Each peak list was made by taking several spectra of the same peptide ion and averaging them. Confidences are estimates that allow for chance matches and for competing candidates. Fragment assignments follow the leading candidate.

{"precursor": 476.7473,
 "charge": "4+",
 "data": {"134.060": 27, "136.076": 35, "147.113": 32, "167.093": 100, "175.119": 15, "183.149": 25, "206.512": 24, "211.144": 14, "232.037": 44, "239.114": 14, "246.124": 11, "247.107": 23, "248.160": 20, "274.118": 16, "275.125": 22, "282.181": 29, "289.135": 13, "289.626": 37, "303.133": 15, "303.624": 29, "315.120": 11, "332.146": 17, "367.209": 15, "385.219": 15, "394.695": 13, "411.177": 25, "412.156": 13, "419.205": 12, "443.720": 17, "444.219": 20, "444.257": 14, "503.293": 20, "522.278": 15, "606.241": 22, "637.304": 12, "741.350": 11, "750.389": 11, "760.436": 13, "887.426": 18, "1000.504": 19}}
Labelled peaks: 147.113 (y1); 248.160 (y2); 385.219 (y3); 522.278 (y4); 637.304 (y5); 750.389 (y6); 367.209 (y3-H2O); 274.118 (b2-H2O); 411.177 (b3-H2O); 412.156 (b3-NH3); 606.241 (b4-NH3); 303.133 (b4-H2O++); 303.624 (b4-NH3++); 443.720 (b7-H2O++); 183.149 (int. PL-CO); 211.144 (int. PL); 239.114 (int. HT); 275.125 (int. HH); 282.181 (int. PLA); 332.146 (int. HH[Carbamidomethyl]); 136.076 (Y immonium)
Possible sequences:
1) QYHH[Carbamidomethyl]PLAIHLDHHTK	moderate, 75%
2) QYH[Carbamidomethyl]HPLAIHLDHHTK	very weak, 15%
These differ only in where the modification sits.
From protein: D-tagatose-1,6-bisphosphate aldolase subunit GatY (gatY, P0C8J6) | Species: Escherichia coli

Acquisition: Taxon: Escherichia coli. The experiment used HCD for fragmentation.